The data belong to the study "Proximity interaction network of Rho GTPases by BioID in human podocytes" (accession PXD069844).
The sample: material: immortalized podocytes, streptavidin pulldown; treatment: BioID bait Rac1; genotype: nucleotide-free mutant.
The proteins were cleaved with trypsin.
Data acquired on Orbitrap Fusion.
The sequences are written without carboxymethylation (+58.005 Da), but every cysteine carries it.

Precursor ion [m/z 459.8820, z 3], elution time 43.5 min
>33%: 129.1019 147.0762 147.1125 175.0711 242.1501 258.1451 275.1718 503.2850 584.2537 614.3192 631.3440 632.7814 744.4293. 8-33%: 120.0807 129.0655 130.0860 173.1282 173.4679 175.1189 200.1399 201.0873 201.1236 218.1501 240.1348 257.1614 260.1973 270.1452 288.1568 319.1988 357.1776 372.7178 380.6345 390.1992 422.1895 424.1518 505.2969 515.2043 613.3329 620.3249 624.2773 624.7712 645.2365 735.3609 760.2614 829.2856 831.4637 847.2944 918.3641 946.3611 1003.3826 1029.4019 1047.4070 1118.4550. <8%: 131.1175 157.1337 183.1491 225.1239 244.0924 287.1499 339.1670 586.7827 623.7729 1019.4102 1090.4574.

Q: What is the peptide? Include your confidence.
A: LPCRDDDSVTAK - near certain

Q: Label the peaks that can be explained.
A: y11²⁺ = 632.78, y1-H2O = 129.10, y1 = 147.11, y10²⁺ = 584.25, y1-NH3 = 130.09, y11³⁺ = 422.19, int. PCRDDD = 760.26, y2 = 218.15, y3 = 319.20, y2-NH3 = 201.12, y5 = 505.30, y2-H2O = 200.14, y7 = 735.36, y6 = 620.32, y11-H2O²⁺ M+1 = 624.28, y11-H2O²⁺ = 623.77, a2 = 183.15
Another precursor seems to contribute: SSLQLDQK (2+, m/z 459.75): b2 = 175.07, y2 = 275.17, b3 = 288.16, y3 = 390.20, y4 = 503.29, y5 = 631.34, y6 = 744.43, y7 = 831.46